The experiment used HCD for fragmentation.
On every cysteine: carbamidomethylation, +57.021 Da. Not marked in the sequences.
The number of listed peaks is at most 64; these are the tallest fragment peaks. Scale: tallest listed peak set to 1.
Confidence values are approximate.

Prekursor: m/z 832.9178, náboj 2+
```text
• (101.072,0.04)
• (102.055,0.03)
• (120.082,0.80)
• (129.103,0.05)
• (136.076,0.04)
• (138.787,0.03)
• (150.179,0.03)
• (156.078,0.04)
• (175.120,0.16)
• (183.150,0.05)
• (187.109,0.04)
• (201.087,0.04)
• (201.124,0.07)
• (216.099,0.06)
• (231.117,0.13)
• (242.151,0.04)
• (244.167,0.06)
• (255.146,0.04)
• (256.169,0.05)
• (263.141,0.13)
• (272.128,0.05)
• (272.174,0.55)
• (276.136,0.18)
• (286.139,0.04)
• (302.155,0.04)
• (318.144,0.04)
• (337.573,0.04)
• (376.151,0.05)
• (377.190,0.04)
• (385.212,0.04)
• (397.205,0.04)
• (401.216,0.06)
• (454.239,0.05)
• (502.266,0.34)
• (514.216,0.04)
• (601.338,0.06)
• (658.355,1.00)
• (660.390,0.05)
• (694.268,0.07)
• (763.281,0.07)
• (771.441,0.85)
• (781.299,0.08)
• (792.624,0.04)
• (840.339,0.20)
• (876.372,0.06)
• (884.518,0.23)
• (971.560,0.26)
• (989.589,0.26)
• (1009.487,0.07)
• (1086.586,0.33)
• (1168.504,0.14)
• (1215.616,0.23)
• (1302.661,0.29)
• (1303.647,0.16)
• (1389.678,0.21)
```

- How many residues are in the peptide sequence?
  Peptide length = 16 residues.

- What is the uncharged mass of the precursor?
  That works out to 1663.821 Da: (m/z − 1.00728) × 2.

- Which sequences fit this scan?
  AGFSSEDSIIGVTEPR
Assignment confidence: near certain

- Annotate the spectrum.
  175.120 [y1] | 272.174 [y2] | 401.216 [y3] | 502.266 [y4] | 601.338 [y5] | 658.355 [y6] | 771.441 [y7] | 884.518 [y8] | 971.560 [y9] | 1086.586 [y10] | 1215.616 [y11] | 1302.661 [y12] | 1389.678 [y13] | 276.136 [b3] | 694.268 [b7] | 781.299 [b8] | 255.146 [y2-NH3] | 763.281 [b8-H2O] | 876.372 [b9-H2O] | 101.072 [a2] | 201.124 [internal-SI] | 102.055 [Imm-E] | 120.082 [Imm-F]

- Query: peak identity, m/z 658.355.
  The peak at m/z 658.355 belongs to y6, i.e. the last 6 residues (GVTEPR), charge 1+.

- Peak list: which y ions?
  y1, y2, y3, y4, y5, y6, y7, y8, y9, y10, y11, y12 and y13.

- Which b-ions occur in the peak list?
  b3, b7 and b8.

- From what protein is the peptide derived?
  Probable ATP-dependent RNA helicase DHX37 (DHX37, Q8IY37), residues 292 to 307.